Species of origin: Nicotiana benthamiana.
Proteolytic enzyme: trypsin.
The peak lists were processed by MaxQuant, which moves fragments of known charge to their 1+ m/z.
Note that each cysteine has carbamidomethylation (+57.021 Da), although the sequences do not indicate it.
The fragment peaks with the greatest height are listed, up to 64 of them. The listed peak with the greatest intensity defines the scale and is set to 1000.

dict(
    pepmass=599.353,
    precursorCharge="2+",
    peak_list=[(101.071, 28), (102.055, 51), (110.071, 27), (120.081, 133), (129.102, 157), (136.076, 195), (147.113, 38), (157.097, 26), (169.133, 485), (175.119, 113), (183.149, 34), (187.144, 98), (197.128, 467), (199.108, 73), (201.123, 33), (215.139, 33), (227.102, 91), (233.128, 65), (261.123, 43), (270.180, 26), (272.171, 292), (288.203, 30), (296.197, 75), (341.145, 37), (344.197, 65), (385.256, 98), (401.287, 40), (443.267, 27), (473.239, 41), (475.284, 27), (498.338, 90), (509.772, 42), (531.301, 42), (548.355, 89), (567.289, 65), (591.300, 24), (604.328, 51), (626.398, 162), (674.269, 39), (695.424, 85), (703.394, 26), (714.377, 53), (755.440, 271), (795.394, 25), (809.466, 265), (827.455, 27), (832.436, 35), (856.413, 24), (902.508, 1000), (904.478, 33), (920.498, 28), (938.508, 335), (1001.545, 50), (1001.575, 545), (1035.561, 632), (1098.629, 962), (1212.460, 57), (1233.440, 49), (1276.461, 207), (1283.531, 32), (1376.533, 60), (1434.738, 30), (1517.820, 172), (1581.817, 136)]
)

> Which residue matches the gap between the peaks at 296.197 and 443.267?
Measured gap 147.070 versus residue mass 147.068: a match to phenylalanine (F).

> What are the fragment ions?
101.071 = Q immonium, 102.055 = E immonium, 120.081 = F immonium, 169.133 = a(2), 175.119 = y(1), 197.128 = b(2), 272.171 = y(2), 296.197 = b(3), 344.197 = PVF internal, 385.256 = y(3), 443.267 = b(4), 473.239 = PVFE internal, 498.338 = y(4), 626.398 = y(5), 714.377 = PVFEQL internal, 755.440 = y(6), 902.508 = y(7), 1001.575 = y(8), 1098.629 = y(9)

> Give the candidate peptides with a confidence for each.
VPVFEQLLPR - 0.99

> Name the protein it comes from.
Transformation/transcription domain-associated protein-like isoform X1 (LOC104219503, A0A1U7VU80, Nicotiana sylvestris), residues 1135 to 1144; it is shared, with other genes numbering 3.